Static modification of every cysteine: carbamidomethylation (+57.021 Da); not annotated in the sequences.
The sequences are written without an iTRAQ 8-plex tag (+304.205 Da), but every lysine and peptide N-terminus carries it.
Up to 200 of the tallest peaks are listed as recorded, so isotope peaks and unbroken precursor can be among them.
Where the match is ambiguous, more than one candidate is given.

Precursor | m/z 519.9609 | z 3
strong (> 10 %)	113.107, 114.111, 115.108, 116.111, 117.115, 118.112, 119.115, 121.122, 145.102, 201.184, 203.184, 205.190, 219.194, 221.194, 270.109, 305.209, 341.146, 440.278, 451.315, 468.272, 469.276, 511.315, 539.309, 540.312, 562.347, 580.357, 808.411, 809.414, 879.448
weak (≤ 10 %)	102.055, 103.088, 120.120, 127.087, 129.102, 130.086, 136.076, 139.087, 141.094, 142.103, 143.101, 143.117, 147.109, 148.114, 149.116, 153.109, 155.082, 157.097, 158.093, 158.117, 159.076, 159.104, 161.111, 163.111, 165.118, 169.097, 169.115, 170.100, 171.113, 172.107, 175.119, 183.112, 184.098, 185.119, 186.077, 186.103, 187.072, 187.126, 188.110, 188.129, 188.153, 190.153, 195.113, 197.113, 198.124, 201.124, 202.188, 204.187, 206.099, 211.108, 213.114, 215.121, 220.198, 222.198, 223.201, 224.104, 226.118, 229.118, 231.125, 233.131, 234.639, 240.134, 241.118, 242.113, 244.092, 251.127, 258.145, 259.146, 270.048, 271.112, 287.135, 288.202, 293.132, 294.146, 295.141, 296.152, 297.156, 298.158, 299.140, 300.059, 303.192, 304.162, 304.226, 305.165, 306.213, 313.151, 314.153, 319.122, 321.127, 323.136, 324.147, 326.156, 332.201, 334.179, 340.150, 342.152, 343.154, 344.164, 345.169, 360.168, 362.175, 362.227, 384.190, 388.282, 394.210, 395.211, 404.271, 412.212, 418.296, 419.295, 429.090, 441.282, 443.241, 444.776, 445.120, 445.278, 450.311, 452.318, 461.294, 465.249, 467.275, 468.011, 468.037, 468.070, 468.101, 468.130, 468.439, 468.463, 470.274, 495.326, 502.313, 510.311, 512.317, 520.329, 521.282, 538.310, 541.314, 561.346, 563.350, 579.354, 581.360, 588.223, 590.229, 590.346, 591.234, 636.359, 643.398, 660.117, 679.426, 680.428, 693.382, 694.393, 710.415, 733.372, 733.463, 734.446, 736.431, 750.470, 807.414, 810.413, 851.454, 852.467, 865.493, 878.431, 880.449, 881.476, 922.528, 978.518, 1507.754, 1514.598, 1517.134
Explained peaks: y1 451.315, y2 580.357, y3 679.426, y4 750.470, y5 865.493, b1 468.272, b2 539.309, b3 636.359, b4 693.382, b5 808.411, b6 879.448, b7 978.518, y2-H2O 562.347, a1 440.278, a2 511.315, a6 851.454, PG-CO internal 127.087, AV-CO internal 143.117, PG internal 155.082, DA-CO internal 159.076, AP internal 169.097, AV internal 171.113, DA internal 187.072, VE-CO internal 201.124, VE-H2O internal 211.108, APG internal 226.118, VE internal 229.118, GDA internal 244.092, PGD internal 270.109, APGD internal 341.146, GDAV internal 343.154, imm(E) 102.055, imm(Y) 136.076, intact tag 305.209, tag reporter 113.107, tag reporter 114.111, tag reporter 115.108, tag reporter 116.111, tag reporter 117.115, tag reporter 118.112, tag reporter 119.115, tag reporter 120.120, tag reporter 121.122, PGD internal M+1 271.112, intact tag M+1 306.213, APGD internal M+1 342.152, a1 M+1 441.282, y1 M+1 452.318, b1 M+1 469.276, b1 M+2 470.274, a2 M+1 512.317, b2 M+1 540.312, b2 M+2 541.314, y2-H2O M+1 563.350, y2 M+1 581.360, y3 M+1 680.428, b4 M+1 694.393, b5 M+1 809.414, b5 M+2 810.413, a6 M+1 852.467, b6 M+1 880.449
Likeliest peptide: YAPGDAVEK (prob. 99%)
Modified residues: only the fixed ones; Molecular formula: C56[13C]14H112N16[15N]2O21; Monoisotopic mass: 1556.8660 Da; Mass error: -3.3 ppm; Bonds covered: 8 of 8; Protein: RNA cytidine acetyltransferase (Nat10, A6HNS0); Residues: 471-479; Neutral mass: 1556.861 Da

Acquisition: Species of origin: Rattus rattus. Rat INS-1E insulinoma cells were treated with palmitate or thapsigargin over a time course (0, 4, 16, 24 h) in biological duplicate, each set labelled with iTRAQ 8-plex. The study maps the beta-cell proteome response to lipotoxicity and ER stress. Experimental condition: material: INS-1E insulinoma cells; strain: INS-1E. For digestion, trypsin was used. Measured on LTQ Orbitrap Velos (HCD).